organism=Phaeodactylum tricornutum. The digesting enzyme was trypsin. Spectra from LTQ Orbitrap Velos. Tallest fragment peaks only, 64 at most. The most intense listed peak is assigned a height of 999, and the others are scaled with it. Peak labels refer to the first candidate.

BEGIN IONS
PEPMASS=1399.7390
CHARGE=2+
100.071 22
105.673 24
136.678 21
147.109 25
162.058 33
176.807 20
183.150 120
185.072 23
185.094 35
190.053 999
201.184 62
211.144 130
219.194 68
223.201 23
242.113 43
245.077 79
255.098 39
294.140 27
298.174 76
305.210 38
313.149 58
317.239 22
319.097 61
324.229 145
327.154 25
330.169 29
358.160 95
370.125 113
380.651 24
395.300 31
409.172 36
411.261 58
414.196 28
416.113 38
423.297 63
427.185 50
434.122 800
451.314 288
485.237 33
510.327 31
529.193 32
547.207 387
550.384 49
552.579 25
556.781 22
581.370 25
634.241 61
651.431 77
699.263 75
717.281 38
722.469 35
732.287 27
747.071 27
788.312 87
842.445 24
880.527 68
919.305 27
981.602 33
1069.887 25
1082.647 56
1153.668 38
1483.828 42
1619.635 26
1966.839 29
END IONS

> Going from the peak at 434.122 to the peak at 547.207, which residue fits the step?
The residue matching the gap of 113.085 is leucine or isoleucine (L/I), residue mass 113.084.

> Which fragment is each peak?
y1 = 451.31 | y2 = 550.38 | y3 = 651.43 | y4 = 722.47 | y6 = 880.53 | y7 = 981.60 | y8 = 1082.65 | y9 = 1153.67 | y13 = 1483.83 | b1 = 190.05 | b2 = 319.10 | b3 = 434.12 | b4 = 547.21 | b5 = 634.24 | b2-CH4SO = 255.10 | b3-CH4SO = 370.13 | b3-H2O = 416.11 | b4-H2O = 529.19 | b6-H2O = 717.28 | b7-H2O = 788.31 | a1 = 162.06 | internal-PI-CO = 183.15 | internal-PI = 211.14 | internal-ED = 245.08 | internal-SPI = 298.17 | internal-PIL = 324.23 | internal-EDL = 358.16 | internal-SPIL = 411.26 | internal-PILV = 423.30 | intact tag = 305.21

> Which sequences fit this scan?
* (ac)-M(ox)EDLSTASPILVASATATTGTATVK(itraq8): firm

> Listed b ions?
b1, b2, b3, b4 and b5.

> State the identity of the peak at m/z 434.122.
m/z 434.122 = b3; the first 3 residues (MED), charge 1+.